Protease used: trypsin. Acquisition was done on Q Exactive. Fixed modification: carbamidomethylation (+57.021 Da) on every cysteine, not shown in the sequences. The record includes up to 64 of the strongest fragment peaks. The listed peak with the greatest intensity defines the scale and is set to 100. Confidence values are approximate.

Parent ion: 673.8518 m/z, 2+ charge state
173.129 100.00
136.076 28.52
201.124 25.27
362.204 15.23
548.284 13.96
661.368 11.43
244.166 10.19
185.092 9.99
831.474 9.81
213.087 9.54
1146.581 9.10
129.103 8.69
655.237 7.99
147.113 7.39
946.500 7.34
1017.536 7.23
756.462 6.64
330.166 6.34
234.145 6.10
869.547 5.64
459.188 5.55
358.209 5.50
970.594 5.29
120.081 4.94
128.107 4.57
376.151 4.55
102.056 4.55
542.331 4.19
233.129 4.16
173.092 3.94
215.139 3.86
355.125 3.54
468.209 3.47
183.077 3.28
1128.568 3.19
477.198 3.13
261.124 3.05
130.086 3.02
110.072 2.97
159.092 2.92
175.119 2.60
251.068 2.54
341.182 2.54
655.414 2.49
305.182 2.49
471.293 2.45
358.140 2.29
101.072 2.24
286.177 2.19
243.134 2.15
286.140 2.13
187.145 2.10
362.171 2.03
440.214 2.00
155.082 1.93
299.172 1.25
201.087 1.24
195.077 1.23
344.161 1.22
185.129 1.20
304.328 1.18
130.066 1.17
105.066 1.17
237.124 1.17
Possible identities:
1) SIEADGLLWGASK, probability 0.99
Formula: C60H95N15O20; Theoretical neutral mass: 1345.6878 Da; Precursor mass error: +0.9 ppm; Intensity explained: 60%; Cleavages seen: 10 of 12; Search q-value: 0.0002
Ions assigned: imm. E 102.056, y1-18 129.103, y1-17 130.086, y1 147.113, imm. W 159.092, int EA-28 173.092, a2 173.129, int EA-18 183.077, int EA 201.087, b2 201.124, int IE-28 215.139, y2 234.145, int IE 243.134, int DGL 286.140, y3 305.182, b3 330.166, y4 362.204, y5 548.284, y6 661.368, y8 831.474, y9 946.500, y10 1017.536, y11-18 1128.568, y11 1146.581
Probable second peptide in the scan: DPYTLTIALNPK/2 at m/z 673.37, with b2 213.087, y2 244.166, y3 358.209, b3 376.151, y4 471.293, b4 477.198, y5 542.331, y6 655.414, y7 756.462, y8 869.547, y9 970.594